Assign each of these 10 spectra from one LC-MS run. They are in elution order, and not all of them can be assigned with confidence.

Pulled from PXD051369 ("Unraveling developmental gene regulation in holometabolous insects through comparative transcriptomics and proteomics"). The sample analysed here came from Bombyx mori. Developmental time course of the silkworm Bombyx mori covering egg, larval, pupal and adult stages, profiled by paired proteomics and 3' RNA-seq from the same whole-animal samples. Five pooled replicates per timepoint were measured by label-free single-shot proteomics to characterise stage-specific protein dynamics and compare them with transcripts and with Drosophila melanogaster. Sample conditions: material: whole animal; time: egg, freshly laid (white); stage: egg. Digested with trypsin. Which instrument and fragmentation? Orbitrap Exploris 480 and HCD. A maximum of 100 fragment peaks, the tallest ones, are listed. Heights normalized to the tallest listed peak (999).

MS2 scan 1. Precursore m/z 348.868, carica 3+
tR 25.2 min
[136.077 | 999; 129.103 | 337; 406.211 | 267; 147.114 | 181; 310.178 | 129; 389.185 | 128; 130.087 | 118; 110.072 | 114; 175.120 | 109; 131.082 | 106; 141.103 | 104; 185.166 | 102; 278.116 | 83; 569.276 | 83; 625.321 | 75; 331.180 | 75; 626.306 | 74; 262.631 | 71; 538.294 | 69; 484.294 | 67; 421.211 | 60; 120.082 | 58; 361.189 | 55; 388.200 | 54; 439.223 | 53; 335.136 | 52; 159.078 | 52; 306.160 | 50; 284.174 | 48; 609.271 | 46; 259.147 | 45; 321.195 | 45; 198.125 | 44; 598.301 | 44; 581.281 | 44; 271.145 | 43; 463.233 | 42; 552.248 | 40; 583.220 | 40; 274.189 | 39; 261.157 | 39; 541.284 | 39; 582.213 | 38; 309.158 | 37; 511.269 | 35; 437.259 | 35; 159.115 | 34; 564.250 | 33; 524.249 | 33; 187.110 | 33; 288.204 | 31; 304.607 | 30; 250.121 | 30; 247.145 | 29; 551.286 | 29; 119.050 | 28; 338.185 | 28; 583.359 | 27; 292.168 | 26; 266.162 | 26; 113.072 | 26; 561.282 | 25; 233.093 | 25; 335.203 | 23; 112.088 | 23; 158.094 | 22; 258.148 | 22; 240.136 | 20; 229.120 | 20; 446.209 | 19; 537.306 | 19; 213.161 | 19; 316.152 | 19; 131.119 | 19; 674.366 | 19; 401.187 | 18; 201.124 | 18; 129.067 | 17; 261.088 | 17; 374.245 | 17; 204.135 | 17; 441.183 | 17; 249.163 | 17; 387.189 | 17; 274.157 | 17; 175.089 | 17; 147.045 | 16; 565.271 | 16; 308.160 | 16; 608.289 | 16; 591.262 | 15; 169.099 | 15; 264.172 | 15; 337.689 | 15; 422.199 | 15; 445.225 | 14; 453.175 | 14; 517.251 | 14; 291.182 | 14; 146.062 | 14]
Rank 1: IKEHYLGGK [favoured]
Identified fragments: 110.072 immonium H, 129.103 y(1)-H2O, 130.087 y(1)-NH3, 131.082 y(3)++, 136.077 immonium Y, 147.114 y(1), 187.110 y(2)-NH3, 204.135 y(2), 261.157 y(3), 337.689 y(6)++, 374.245 y(4), 537.306 y(5), 674.366 y(6)

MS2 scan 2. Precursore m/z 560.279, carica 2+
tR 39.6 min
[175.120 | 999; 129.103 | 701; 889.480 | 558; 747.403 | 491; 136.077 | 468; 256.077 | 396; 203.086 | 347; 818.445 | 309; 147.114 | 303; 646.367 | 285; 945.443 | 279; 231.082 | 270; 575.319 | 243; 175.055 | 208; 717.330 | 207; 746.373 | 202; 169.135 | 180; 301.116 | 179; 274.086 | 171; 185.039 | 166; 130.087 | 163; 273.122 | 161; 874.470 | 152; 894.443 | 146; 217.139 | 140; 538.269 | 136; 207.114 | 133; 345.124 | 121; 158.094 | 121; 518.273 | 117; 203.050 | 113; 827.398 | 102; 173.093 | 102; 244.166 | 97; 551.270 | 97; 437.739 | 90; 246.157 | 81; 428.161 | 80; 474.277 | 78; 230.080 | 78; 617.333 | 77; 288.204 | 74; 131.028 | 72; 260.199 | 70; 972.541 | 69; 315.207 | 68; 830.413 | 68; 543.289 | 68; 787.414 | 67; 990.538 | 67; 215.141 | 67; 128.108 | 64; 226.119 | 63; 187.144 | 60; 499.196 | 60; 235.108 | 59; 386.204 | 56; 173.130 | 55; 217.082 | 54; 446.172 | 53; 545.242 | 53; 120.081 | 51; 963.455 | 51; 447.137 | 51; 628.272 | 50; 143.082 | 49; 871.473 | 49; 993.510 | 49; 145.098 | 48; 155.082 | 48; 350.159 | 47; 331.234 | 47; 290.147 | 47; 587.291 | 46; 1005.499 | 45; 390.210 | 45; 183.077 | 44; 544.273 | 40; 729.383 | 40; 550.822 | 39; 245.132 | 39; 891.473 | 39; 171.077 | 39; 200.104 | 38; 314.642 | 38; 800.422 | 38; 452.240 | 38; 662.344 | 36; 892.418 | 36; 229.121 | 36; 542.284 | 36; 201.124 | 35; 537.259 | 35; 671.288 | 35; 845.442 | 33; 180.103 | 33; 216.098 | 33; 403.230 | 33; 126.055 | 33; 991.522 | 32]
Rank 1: M[Oxidation]T[Dehydrated]AATATALDR [probable]
Modifications: oxidation on M1 and dehydration on T2
Formula: C45H78N14O17S
Monoisotopic mass: 1118.5390 Da
Bond coverage: 7 of 10
Identified fragments: 158.094 y(1)-NH3, 175.120 y(1), 203.086 a(2), 226.119 int(T[Dehydrated]AA), 231.082 b(2), 273.122 y(2)-NH3, 290.147 y(2), 386.204 y(3)-NH3, 403.230 y(3), 545.242 b(6), 551.270 p-H2O++, 575.319 y(5), 717.330 b(8), 747.403 y(7), 800.422 y(8)-H2O, 818.445 y(8), 830.413 b(9), 871.473 y(9)-H2O, 889.480 y(9), 945.443 b(10)

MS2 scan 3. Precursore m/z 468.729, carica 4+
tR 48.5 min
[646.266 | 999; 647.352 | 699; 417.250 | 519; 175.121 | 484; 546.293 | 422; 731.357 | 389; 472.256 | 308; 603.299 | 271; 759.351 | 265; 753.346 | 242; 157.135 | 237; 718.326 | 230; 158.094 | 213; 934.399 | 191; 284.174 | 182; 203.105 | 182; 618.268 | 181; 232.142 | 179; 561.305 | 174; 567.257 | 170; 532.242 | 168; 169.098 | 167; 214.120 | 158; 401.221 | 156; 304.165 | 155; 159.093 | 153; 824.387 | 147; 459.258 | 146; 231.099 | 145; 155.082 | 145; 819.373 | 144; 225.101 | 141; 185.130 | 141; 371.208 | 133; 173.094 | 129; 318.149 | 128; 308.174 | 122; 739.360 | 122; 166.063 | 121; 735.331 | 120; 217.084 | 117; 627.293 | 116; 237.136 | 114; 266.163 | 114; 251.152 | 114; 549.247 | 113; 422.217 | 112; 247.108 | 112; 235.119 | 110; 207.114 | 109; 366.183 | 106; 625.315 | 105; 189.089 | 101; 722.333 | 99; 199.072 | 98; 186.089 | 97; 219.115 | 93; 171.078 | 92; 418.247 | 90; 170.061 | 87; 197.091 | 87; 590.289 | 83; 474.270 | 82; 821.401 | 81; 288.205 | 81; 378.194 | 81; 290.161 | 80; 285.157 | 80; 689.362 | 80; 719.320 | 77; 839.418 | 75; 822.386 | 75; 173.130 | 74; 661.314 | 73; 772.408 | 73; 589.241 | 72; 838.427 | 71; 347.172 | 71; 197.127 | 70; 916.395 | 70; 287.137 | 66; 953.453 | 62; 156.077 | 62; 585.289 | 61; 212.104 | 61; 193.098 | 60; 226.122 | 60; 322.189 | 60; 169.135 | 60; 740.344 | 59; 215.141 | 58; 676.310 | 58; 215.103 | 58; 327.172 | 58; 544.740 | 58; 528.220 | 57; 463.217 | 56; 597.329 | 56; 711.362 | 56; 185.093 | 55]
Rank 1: VNAVHPGYVDTDMTSHK at M+1 [secure]
Modifications: none
Formula: C80H123N23O27S
Monoisotopic mass: 1869.8679 Da
Bond coverage: 10 of 16
Identified fragments: 197.091 b(2)-NH3, 214.120 b(2), 266.163 y(2)-H2O, 284.174 y(2), 285.157 b(3), 371.208 y(3), 472.256 y(4), 585.289 y(5)-H2O, 603.299 y(5), 718.326 y(6), 735.331 y(13)-H2O++, 819.373 y(7), 821.401 b(8)-NH3, 838.427 b(8), 916.395 y(8)-H2O, 934.399 y(8)

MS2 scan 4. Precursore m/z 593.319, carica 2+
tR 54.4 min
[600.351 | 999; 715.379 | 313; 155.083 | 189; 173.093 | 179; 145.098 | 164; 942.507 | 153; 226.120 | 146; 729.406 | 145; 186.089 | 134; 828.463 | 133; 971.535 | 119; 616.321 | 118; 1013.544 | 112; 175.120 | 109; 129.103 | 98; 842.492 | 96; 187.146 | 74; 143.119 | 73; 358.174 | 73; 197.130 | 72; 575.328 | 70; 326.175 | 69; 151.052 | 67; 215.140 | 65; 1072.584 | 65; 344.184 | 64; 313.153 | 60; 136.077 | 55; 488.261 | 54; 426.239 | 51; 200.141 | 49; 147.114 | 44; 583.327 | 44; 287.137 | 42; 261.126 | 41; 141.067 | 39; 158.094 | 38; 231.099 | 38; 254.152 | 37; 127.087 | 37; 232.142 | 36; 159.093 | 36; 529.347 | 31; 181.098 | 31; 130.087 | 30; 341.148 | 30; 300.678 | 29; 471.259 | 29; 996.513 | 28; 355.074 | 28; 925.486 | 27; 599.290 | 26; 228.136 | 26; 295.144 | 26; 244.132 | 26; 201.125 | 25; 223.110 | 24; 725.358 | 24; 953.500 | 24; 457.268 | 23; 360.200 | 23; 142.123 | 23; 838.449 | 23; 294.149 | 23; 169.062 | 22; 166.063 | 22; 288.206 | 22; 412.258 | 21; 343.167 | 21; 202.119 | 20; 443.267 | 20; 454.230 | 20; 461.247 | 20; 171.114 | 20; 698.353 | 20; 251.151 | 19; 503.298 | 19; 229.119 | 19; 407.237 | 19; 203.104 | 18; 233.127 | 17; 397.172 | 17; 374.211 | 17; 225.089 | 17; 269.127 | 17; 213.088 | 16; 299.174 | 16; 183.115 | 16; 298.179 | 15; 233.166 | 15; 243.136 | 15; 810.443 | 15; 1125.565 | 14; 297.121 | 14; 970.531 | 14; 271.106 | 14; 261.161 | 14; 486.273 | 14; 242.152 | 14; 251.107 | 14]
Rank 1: ATANIDPNTLR [secure]
Modifications: none
Formula: C49H84N16O18
Monoisotopic mass: 1184.6149 Da
Bond coverage: 8 of 10
Identified fragments: 145.098 a(2), 155.083 b(2)-H2O, 158.094 y(1)-NH3, 173.093 b(2), 175.120 y(1), 186.089 int(AN), 187.146 int(TL-CO), 197.130 int(TL-H2O), 200.141 int(NI-CO), 201.125 int(ID-CO), 213.088 int(DP), 215.140 int(TL), 226.120 b(3)-H2O, 228.136 int(NI), 229.119 int(ID), 244.132 b(3), 269.127 int(TAN-H2O), 287.137 int(TAN), 288.206 y(2), 295.144 int(PNT-H2O), 299.174 int(ANI), 300.678 y(5)++, 313.153 int(PNT), 326.175 int(IDP), 341.148 b(4)-NH3, 343.167 int(NID), 358.174 b(4), 426.239 int(PNTL), 443.267 a(5), 454.230 b(5)-NH3, 471.259 b(5), 486.273 y(4)-NH3, 503.298 y(4), 583.327 y(5)-NH3, 600.351 y(5), 698.353 y(6)-NH3, 715.379 y(6), 828.463 y(7), 925.486 y(8)-NH3, 942.507 y(8), 996.513 y(9)-NH3, 1013.544 y(9)

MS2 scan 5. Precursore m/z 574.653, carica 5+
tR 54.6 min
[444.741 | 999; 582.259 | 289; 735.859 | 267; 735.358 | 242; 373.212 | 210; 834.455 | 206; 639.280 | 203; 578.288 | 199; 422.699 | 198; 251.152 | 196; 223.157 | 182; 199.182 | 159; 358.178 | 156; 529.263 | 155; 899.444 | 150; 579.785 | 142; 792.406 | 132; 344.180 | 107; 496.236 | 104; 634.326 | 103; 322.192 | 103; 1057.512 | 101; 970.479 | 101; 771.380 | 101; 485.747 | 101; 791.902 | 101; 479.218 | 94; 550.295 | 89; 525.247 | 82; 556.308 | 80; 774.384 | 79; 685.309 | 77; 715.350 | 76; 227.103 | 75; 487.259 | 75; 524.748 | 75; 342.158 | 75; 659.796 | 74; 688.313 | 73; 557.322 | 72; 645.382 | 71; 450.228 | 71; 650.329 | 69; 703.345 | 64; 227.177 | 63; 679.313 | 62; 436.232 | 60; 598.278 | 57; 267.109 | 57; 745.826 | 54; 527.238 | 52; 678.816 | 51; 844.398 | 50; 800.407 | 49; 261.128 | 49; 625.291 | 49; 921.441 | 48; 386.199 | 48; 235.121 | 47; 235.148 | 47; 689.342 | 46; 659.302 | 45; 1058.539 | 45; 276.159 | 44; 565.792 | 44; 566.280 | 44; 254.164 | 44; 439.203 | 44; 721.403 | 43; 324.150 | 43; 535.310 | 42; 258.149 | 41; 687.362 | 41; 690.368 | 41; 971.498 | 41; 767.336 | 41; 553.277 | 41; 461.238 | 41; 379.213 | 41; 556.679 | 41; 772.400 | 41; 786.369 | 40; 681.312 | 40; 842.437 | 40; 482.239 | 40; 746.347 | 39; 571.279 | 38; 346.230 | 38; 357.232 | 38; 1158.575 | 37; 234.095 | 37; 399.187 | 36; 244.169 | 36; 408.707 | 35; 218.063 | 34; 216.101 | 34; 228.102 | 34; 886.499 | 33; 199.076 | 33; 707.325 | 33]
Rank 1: HGFHVHEFGDNTN[Deamidated]GC[Carbamidomethyl]TSAGAHFNPEK at M+1 [probable]
Modifications: deamidation on N13 and carbamidomethylation on C15
Formula: C123H170N38O41S
Monoisotopic mass: 2867.2106 Da
Bond coverage: 22 of 25
Identified fragments: 216.101 int(SAG), 235.121 y(4)-H2O++, 258.149 y(2)-H2O, 276.159 y(2), 324.150 b(3)-H2O, 342.158 b(3), 358.178 b(6)++, 373.212 y(3), 386.199 y(6)++, 422.699 b(7)++, 450.228 y(8)++, 479.218 b(4), 485.747 y(9)++, 487.259 y(4), 496.236 b(8)++, 524.748 b(9)++, 525.247 b(9)++ M+1, 529.263 y(10)++, 550.295 a(5), 571.279 y(11)-NH3++, 578.288 b(5), 579.785 y(11)++, 582.259 b(10)++, 634.326 y(5), 639.280 b(11)++, 659.796 y(12)++, 679.313 y(13)-H2O++, 688.313 y(13)++, 715.350 b(6), 745.826 y(14)++, 771.380 y(6), 842.437 y(7), 844.398 b(7), 899.444 y(8), 970.479 y(9), 1057.512 y(10), 1158.575 y(11)

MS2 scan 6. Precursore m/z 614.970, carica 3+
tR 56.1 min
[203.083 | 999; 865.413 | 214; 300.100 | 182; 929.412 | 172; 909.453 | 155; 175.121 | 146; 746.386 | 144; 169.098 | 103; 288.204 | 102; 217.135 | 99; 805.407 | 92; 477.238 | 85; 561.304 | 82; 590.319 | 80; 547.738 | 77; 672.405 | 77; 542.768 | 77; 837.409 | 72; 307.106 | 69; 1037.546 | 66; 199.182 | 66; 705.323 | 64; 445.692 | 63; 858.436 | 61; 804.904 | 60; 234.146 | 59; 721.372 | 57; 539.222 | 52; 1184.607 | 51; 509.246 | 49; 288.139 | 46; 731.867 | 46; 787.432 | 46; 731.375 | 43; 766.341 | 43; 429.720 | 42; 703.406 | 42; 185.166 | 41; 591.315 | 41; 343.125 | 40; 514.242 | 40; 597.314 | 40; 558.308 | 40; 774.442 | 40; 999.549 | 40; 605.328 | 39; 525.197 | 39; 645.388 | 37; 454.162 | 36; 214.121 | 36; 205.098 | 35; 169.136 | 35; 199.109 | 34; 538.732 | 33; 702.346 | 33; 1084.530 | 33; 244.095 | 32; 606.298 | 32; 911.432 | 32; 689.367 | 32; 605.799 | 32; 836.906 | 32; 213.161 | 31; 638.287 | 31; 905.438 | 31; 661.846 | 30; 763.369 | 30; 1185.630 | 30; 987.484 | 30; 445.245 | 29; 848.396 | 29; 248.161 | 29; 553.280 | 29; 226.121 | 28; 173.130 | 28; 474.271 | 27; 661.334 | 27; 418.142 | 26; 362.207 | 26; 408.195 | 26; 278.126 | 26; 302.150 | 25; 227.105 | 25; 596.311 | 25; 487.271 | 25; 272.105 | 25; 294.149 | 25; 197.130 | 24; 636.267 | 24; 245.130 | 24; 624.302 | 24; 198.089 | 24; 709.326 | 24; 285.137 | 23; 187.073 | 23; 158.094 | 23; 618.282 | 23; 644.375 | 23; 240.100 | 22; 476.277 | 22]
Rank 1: APFGM[Oxidation]HFKYGQSGEIR at M+2 [probable]
Modifications: oxidation on M5
Formula: C83H121N23O23S
Monoisotopic mass: 1839.8726 Da
Bond coverage: 12 of 15
Identified fragments: 158.094 y(1)-NH3, 169.098 b(2), 175.121 y(1), 288.204 y(2), 474.271 y(4), 509.246 y(13)+++, 561.304 y(5), 661.334 y(11)++, 689.367 y(6), 731.375 y(13)-CH4SO++, 746.386 y(7), 763.369 y(13)++, 804.904 y(14)-CH4SO++, 805.407 y(14)-CH4SO++ M+1, 836.906 y(14)++, 837.409 y(14)++ M+1, 909.453 y(8), 1037.546 y(9), 1184.607 y(10)

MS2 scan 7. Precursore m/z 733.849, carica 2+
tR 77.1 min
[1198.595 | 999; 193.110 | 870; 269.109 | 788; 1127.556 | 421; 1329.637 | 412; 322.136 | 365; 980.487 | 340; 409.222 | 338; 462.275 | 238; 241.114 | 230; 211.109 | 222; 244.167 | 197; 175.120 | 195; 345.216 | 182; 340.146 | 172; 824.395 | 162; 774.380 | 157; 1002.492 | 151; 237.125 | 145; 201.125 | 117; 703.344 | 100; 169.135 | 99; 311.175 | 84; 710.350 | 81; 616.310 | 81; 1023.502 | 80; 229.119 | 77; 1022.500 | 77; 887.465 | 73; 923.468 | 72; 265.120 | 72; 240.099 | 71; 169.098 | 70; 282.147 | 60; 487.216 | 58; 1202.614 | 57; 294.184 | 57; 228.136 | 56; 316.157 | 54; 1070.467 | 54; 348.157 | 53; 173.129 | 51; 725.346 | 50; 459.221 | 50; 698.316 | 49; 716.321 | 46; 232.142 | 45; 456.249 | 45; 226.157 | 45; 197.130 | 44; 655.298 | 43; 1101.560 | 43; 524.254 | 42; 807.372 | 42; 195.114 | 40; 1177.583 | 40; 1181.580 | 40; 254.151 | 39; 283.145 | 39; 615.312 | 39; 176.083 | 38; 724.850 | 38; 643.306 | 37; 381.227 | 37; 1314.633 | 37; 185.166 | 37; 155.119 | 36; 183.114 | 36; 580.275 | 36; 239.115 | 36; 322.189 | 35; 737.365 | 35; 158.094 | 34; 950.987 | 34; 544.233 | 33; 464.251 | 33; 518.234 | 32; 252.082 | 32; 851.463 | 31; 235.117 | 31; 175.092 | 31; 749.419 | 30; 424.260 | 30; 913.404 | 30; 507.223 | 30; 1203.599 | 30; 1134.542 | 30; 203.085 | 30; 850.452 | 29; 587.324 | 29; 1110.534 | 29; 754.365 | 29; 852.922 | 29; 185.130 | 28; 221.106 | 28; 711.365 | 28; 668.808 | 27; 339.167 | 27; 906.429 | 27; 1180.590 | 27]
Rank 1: HMAFGVNSVDSFR [secure]
Modifications: none
Formula: C64H95N19O19S
Monoisotopic mass: 1465.6772 Da
Bond coverage: 11 of 12
Identified fragments: 158.094 y(1)-NH3, 175.092 int(MA-CO), 175.120 y(1), 203.085 int(MA), 241.114 a(2), 269.109 b(2), 322.136 b(3)-H2O, 322.189 y(2), 340.146 b(3), 409.222 y(3), 459.221 a(4), 487.216 b(4), 507.223 y(4)-NH3, 524.254 y(4), 544.233 b(5), 615.312 a(6), 643.306 b(6), 710.350 y(6), 724.850 p-H2O++, 725.346 p-H2O++ M+1, 807.372 y(7)-NH3, 824.395 y(7), 923.468 y(8), 980.487 y(9), 1110.534 y(10)-NH3, 1127.556 y(10), 1180.590 y(11)-H2O, 1198.595 y(11), 1329.637 y(12)

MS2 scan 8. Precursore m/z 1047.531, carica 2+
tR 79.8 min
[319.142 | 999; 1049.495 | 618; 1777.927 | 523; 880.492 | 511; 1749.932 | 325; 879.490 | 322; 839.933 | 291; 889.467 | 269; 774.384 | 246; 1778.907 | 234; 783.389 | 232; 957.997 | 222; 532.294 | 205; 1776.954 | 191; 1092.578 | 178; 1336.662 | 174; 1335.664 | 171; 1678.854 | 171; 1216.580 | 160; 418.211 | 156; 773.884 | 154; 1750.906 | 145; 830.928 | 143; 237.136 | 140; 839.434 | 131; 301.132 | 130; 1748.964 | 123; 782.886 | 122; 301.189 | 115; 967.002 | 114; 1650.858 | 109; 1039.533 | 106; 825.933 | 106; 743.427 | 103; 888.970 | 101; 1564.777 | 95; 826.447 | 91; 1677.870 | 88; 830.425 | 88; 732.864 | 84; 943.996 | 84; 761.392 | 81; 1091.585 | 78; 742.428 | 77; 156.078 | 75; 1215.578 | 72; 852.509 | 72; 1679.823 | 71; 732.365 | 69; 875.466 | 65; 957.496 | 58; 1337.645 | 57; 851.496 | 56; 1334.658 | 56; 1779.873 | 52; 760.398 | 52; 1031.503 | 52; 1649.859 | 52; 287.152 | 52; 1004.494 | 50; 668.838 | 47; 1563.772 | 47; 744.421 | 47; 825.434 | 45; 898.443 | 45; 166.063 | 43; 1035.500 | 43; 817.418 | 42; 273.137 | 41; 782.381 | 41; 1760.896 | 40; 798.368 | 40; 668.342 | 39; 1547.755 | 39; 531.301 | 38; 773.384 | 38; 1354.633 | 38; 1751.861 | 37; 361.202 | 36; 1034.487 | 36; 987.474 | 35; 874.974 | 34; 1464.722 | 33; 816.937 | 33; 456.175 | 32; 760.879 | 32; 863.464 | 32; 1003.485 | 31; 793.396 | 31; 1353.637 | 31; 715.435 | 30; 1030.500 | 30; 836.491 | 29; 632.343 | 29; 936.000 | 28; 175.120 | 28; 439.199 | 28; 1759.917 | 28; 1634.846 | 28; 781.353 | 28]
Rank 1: FRVEPLHPDQDQTLVHY [secure]
Modifications: none
Formula: C95H140N26O28
Monoisotopic mass: 2093.0330 Da
Bond coverage: 9 of 16
Identified fragments: 287.152 b(2)-NH3, 301.132 y(2)-H2O, 319.142 y(2), 418.211 y(3), 456.175 int(PDQD), 531.301 y(4), 532.294 b(4), 632.343 y(5), 742.428 b(6), 760.398 y(6), 773.384 b(13)-H2O++, 773.884 b(13)-NH3++, 774.384 b(13)-NH3++ M+1, 782.381 b(13)++, 830.425 b(14)-NH3++, 830.928 b(14)-NH3++ M+1, 851.496 a(7), 879.490 b(7), 1003.485 y(8), 1091.585 b(9), 1215.578 y(10), 1334.658 b(11), 1563.772 b(13)

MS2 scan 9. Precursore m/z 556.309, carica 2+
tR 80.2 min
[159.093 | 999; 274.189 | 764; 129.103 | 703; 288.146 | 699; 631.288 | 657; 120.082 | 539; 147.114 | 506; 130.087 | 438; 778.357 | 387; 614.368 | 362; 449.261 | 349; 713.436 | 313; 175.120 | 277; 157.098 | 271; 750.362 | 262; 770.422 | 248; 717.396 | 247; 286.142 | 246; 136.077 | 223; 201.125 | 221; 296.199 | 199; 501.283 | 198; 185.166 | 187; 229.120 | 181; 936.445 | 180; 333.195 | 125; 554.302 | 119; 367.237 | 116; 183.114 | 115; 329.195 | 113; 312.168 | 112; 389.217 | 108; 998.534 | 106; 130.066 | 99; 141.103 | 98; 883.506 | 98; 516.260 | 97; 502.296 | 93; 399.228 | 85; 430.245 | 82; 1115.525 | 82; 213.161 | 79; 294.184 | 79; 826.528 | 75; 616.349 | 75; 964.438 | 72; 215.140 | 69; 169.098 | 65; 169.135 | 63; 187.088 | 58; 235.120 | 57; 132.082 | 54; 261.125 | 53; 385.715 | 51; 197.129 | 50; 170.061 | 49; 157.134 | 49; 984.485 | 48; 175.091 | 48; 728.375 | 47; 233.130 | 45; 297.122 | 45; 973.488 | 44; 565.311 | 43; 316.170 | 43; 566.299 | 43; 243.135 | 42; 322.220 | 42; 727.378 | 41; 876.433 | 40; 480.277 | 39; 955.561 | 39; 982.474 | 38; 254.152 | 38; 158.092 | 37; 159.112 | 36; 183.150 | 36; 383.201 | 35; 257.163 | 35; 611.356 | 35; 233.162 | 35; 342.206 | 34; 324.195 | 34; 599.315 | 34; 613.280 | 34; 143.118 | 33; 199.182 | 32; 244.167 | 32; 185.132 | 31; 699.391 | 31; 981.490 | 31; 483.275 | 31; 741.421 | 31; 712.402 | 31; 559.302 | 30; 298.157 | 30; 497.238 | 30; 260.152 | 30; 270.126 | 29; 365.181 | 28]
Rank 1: LDLAT[Dehydrated]NIDVR [outside chance]
Identified fragments: 158.092 y(1)-NH3, 175.120 y(1), 201.125 a(2), 229.120 b(2), 257.163 y(2)-NH3, 274.189 y(2), 324.195 b(3)-H2O, 342.206 b(3), 385.715 y(7)++, 389.217 y(3), 599.315 y(5)-NH3, 616.349 y(5), 699.391 y(6), 770.422 y(7), 883.506 y(8), 998.534 y(9)

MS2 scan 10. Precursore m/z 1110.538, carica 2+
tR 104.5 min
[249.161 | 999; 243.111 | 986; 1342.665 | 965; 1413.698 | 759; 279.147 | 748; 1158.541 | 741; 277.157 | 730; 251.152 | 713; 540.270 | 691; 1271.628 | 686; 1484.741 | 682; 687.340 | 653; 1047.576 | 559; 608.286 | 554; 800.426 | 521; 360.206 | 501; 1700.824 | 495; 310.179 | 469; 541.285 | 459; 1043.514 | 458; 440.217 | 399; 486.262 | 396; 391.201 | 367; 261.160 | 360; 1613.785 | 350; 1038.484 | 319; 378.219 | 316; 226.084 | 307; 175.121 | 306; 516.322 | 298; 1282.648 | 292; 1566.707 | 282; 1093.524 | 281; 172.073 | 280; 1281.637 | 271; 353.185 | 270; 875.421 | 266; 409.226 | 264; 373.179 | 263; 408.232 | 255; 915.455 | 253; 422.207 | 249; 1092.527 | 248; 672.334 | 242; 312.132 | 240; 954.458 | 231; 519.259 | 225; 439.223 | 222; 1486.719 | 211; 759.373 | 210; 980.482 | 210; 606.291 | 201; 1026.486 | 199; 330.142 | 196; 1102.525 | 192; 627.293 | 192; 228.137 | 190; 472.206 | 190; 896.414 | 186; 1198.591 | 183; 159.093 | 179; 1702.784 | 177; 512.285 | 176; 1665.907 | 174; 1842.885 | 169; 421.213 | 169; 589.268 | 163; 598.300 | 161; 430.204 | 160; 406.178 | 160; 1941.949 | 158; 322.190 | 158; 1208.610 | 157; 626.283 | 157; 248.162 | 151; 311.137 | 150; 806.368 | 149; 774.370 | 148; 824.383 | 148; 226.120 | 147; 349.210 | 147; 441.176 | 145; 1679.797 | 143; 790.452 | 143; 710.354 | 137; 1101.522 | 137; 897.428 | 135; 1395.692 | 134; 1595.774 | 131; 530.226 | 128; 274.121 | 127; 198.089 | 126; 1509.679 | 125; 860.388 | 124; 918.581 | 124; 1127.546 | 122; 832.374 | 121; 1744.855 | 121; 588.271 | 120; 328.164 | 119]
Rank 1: YLNQSEAAALDQDLFTEYK at M+1 [secure]
Modifications: none
Formula: C99H147N23O35
Monoisotopic mass: 2218.0430 Da
Bond coverage: 16 of 18
Identified fragments: 228.137 int(LN), 243.111 int(NQ), 249.161 a(2), 261.160 int(LF), 277.157 b(2), 310.179 y(2), 312.132 int(NQS-H2O), 330.142 int(NQS), 391.201 b(3), 421.213 y(3)-H2O, 439.223 y(3), 472.206 int(LDQD), 519.259 b(4), 540.270 y(4), 589.268 b(5)-NH3, 606.291 b(5), 687.340 y(5), 800.426 y(6), 806.368 b(7), 860.388 b(8)-NH3, 915.455 y(7), 1026.486 y(8)-NH3, 1043.514 y(8), 1101.522 p-NH3++, 1158.541 y(9), 1271.628 y(10), 1342.665 y(11), 1395.692 y(12)-H2O, 1413.698 y(12), 1484.741 y(13), 1595.774 y(14)-H2O, 1613.785 y(14), 1679.797 b(15), 1700.824 y(15)